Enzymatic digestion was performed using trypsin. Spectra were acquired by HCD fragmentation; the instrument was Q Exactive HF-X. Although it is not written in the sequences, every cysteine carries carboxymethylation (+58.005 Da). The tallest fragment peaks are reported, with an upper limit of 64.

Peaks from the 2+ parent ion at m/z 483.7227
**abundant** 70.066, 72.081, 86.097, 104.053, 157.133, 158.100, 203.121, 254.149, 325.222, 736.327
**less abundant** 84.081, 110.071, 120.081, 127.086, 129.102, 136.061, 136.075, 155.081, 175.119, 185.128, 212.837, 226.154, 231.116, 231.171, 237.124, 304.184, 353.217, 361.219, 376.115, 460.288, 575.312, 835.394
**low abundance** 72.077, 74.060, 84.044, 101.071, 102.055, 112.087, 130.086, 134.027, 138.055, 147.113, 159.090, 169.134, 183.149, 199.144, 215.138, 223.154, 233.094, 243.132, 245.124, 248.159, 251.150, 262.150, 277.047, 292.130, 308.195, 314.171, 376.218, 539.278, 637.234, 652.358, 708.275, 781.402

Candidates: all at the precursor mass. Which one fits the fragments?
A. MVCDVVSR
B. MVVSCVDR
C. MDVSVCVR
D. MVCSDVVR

Answer A: MVCDVVSR.

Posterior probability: 0.99
Ion assignments: {"72.081": "imm. V", "104.053": "imm. M", "112.087": "imm. R-NH3", "175.119": "y1", "199.144": "int VV", "203.121": "a2", "231.116": "b2", "245.124": "y2-NH3", "262.150": "y2", "277.047": "int CD", "361.219": "y3", "376.115": "int VCD", "460.288": "y4", "575.312": "y5", "736.327": "y6", "835.394": "y7"}
Likely co-fragmented peptide: ALEIYQTK (2+, m/z 483.27): y1 147.113, b2 185.128, y2 248.159, b3 314.171, y3 376.218, y4 539.278, y6 781.402